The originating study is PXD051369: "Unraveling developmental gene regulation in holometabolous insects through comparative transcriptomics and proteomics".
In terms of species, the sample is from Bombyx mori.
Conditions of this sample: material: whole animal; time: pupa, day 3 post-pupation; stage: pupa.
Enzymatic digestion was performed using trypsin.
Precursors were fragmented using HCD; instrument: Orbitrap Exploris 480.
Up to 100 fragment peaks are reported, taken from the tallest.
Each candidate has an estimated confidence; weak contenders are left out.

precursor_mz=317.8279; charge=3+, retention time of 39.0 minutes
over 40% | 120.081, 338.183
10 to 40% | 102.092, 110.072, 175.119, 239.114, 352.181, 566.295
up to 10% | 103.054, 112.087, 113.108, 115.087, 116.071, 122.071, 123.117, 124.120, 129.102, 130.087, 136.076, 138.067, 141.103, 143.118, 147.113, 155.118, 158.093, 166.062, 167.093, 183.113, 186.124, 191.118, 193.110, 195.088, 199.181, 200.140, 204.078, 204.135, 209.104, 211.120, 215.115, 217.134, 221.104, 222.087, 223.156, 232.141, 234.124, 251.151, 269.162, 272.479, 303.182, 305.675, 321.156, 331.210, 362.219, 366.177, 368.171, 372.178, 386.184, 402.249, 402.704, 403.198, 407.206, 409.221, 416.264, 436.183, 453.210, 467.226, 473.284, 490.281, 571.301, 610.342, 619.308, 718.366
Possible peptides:
#1 FTHLN(deam)YR, 0.99
Modifications: deamidation on N5
Elemental formula: C44H62N12O12
Calculated monoisotopic mass: 950.4610 Da
Error: +0.9 ppm
Cleavages seen: 6 of 6
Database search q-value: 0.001
Residues the ladder does not order: none
Fragment matches: 120.081 imm(F), 338.183 y_2, 110.072 imm(H), 239.114 int TH, 566.295 y_4, 175.119 y_1, 352.181 y_5^2+, 453.210 y_3, 251.151 int HL, 402.704 y_6^2+, 223.156 int HL-28, 136.076 imm(Y), 211.120 int TH-28, 158.093 y_1-17, 467.226 int THLN(deam), 221.104 int TH-18, 321.156 y_2-17, 366.177 int HLN(deam), 386.184 b_3, 368.171 b_3-18, 436.183 y_3-17, 112.087 imm(R-17)